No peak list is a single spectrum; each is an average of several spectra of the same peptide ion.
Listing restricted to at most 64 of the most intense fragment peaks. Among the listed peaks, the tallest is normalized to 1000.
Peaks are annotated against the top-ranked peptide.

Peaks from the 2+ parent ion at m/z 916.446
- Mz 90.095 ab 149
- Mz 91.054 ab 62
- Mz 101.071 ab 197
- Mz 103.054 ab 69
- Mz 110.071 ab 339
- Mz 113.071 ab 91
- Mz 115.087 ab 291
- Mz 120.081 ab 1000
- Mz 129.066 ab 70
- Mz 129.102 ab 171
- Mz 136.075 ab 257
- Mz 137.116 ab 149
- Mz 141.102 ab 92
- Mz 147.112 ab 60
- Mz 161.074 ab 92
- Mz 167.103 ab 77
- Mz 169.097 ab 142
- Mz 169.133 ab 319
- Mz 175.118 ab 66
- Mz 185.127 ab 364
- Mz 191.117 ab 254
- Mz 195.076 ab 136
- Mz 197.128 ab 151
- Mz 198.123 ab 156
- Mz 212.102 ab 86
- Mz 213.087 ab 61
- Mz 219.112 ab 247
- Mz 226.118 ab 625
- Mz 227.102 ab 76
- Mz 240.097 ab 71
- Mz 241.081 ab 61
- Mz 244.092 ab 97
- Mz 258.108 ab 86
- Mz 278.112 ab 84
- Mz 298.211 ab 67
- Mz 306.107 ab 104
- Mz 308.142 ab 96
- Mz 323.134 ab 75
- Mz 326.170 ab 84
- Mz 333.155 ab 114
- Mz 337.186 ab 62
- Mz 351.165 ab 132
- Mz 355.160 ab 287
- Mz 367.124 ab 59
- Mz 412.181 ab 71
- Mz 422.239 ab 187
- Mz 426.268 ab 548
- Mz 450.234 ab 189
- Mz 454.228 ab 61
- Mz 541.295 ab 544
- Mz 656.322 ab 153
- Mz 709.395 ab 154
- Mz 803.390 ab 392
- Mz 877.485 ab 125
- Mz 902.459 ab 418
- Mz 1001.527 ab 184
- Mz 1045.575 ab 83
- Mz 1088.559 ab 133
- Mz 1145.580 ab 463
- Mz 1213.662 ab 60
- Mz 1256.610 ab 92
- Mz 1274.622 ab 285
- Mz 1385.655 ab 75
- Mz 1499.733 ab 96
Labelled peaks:
* 101.071 = imm Q
* 120.081 = imm F
* 185.127 = y(1)
* 191.117 = a(2)
* 198.123 = internal PQ-CO
* 212.102 = internal NP
* 219.112 = b(2)
* 226.118 = internal PQ
* 240.097 = internal QE-H2O
* 244.092 = internal DQ
* 258.108 = internal QE
* 298.211 = y(2)
* 333.155 = b(3)
* 355.160 = internal PQE
* 412.181 = internal PQEG
* 426.268 = y(3)
* 541.295 = y(4)
* 656.322 = y(5)
* 803.390 = y(6)
* 902.459 = y(7)
* 1001.527 = y(8)
* 1088.559 = y(9)
* 1145.580 = y(10)
* 1256.610 = y(11)-H2O
* 1274.622 = y(11)
* 1385.655 = y(12)-NH3
* 1499.733 = y(13)
Candidate sequences:
* FANPQEGSVVFDDQIR(+10.01) [0.99]
Mods: a heavy SILAC label on R16
Matched intensity: 61%
Cleavages seen: 13 of 15
Protein: Glutamate--tRNA ligase (gltX, P04805)
Protein's organism: Escherichia coli

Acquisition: This sample is of Escherichia coli origin. MS2 fragmentation method: HCD.